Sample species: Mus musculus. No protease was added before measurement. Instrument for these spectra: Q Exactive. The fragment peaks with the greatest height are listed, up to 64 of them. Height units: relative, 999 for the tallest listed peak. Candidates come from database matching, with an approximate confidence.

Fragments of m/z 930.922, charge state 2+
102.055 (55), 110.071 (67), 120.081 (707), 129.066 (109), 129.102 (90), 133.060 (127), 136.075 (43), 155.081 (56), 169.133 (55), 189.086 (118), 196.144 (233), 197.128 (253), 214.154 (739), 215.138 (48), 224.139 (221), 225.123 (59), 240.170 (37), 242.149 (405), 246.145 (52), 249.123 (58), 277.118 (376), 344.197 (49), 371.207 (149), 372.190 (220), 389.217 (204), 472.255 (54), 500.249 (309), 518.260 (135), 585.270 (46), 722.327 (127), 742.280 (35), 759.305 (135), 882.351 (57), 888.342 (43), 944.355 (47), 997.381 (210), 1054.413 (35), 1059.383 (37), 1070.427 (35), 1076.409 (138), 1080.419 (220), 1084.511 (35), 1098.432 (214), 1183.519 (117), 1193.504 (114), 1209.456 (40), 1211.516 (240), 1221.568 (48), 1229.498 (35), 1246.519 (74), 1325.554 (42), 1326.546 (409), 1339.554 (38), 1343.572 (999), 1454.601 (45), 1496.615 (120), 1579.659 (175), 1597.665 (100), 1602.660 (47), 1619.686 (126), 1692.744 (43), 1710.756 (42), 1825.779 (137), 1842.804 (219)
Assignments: 133.060 y1 +N, 246.145 y2 +L, 759.305 y6, 888.342 y7 +E, 1076.409 y9 +GM, 1246.519 y11 +GL, 1343.572 y12 +P, 1619.686 y14 +FE, 242.149 b2 +QI, 389.217 b3 +F, 518.260 b4 +E, 742.280 y6-NH3, 1059.383 y9-NH3, 1229.498 y11-NH3, 1325.554 y12-H2O, 1326.546 y12-NH3, 1454.601 y13-H2O, 1602.660 y14-NH3, 224.139 b2-H2O, 225.123 b2-NH3, 371.207 b3-H2O, 372.190 b3-NH3, 500.249 b4-H2O, 1084.511 b10-H2O, 1221.568 b11-H2O, 1496.615 b13-H2O, 1597.665 b14-H2O, 1710.756 b15-H2O, 214.154 a2, 155.081 internal PG, 197.128 internal TL-H2O, 215.138 internal TL, 249.123 internal FE-CO, 277.118 internal FE, 585.270 internal PGLGME, 102.055 E immonium, 110.071 H immonium, 120.081 F immonium
Putative peptide: QIFEPGLGMEHC(cam)DTLN
P(correct): 99%
Modifications: carbamidomethylation on C12
Molecular formula: C79H121N21O27S2
Theoretical neutral mass: 1859.8182 Da
Matched intensity: 70%
Cleavages seen: 9 of 15
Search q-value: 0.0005
Protein: Calponin-1 (Cnn1, Q08091)
Residues: 227-242
Taxon: Mus musculus